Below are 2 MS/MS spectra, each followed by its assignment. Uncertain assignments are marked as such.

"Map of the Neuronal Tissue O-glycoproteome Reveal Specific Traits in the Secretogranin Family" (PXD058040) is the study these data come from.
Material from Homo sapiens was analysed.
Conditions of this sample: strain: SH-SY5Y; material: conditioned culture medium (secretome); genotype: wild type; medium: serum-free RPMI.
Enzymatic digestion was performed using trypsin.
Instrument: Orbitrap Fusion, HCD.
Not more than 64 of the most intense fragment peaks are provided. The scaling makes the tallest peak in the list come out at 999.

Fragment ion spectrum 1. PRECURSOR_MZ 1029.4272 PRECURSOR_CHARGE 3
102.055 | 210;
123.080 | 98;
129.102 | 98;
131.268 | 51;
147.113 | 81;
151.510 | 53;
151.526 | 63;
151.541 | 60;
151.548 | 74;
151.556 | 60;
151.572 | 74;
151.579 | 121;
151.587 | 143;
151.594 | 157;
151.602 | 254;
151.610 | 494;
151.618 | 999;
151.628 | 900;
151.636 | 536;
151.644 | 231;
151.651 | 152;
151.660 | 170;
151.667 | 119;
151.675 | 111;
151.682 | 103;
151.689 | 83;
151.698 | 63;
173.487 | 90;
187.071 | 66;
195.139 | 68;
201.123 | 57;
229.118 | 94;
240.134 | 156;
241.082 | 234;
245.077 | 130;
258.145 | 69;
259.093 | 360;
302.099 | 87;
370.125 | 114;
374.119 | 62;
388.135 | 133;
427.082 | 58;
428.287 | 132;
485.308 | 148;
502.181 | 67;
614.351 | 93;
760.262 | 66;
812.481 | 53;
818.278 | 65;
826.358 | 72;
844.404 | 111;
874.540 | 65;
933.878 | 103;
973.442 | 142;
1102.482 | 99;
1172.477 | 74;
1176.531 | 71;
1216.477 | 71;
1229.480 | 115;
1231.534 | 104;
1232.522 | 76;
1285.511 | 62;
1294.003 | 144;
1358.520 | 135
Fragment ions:
ion	m/z
immonium E	102.055
b3-H2O+	240.134
b3+	258.145
y15++	933.878
y9+	1176.531
y20++	1229.480
y21++	1294.003
y22++	1358.520
Candidate: VSALEEDM(+15.99)DDVESSEEEEEEDEKLER
Confidence: low, 60%
Measured neutral mass: 3085.260 Da

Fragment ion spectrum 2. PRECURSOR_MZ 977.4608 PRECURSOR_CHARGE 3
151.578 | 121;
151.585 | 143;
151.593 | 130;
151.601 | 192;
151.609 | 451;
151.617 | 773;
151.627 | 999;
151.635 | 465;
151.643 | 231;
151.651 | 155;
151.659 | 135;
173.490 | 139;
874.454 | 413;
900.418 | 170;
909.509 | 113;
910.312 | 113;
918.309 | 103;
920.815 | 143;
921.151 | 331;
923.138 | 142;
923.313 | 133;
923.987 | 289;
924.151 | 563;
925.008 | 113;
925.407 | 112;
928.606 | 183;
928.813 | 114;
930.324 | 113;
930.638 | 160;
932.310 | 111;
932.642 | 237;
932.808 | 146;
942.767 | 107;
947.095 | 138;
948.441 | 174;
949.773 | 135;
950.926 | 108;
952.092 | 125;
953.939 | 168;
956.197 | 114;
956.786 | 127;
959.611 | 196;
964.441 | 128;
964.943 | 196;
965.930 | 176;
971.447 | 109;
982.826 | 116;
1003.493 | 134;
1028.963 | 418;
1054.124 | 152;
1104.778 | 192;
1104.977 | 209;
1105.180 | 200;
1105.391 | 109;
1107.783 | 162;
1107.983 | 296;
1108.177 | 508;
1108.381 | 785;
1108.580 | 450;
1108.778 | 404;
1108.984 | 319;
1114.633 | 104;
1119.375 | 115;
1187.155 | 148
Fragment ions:
ion	m/z
y8+	874.454
b16++	964.441
b16++ 13C	964.943
prec-H2O+++	971.447
y9+	1003.493
b17++	1028.963
y19-H2O++	1108.984
Candidate: LLQIIDRDGEEEEEEEEPLDESSVK
Confidence: low, 45%
Measured neutral mass: 2929.361 Da